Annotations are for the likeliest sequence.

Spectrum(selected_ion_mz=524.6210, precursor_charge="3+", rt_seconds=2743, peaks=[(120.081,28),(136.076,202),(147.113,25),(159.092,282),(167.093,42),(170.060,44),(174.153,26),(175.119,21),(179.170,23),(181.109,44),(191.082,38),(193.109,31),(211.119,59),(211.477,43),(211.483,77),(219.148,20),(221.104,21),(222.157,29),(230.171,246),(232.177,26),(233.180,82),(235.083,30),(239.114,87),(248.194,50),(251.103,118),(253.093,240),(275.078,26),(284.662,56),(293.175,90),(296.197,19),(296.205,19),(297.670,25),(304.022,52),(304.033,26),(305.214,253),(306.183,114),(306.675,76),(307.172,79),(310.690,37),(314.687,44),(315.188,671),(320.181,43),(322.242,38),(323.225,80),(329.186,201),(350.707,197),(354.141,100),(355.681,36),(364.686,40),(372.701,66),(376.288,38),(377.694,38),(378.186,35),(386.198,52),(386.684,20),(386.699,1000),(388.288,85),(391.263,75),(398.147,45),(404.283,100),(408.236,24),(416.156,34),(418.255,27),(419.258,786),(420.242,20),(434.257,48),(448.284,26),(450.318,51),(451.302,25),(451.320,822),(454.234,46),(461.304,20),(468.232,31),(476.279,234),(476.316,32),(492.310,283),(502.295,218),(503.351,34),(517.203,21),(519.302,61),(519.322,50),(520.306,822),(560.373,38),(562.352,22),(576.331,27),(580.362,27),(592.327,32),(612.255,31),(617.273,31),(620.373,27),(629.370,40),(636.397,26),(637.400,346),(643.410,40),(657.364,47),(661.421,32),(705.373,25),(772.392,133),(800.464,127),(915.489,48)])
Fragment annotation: y1 +K(+304.21) = 451.320; y2 +W = 637.400; y3 +Y = 800.464; y4 +D = 915.489; b1 +(+304.21)-N = 419.258; b2 +T = 520.306; b3 +H = 657.364; b3++ = 329.186; b4 +D = 772.392; b4++ = 386.699; b5++ +Y = 468.232; y2-NH3 = 620.373; y2-NH3++ = 310.690; b2-H2O = 502.295; b3-H2O++ = 320.181; b4-H2O++ = 377.694; b4-NH3++ = 378.186; a1 = 391.263; a2 = 492.310; a3 = 629.370; int TH-CO = 211.119; int TH-H2O = 221.104; int TH = 239.114; int HD = 253.093; int THD = 354.141; int HDY = 416.156; int THDY = 517.203; imm(Y) = 136.076; imm(W) = 159.092; intact tag = 305.214
Candidate sequences:
1. (+304.21)-NTHDYWK(+304.21) - 0.99
Elemental formula: C60[13C]14H108N14[15N]4O19; Calculated mass: 1570.8389 Da; Matched intensity: 61%; Protein match: inorganic diphosphatase (Ppa1, Q499R7); Measured neutral mass: 1570.841 Da

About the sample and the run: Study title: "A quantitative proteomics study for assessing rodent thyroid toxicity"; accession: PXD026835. Sample source (organism): Rattus norvegicus. Sample details: strain: Wistar (RjHan:WI), male; material: liver; fraction: 1. Proteolysis was carried out with trypsin. MS/MS on Q Exactive HF, fragmentation by HCD.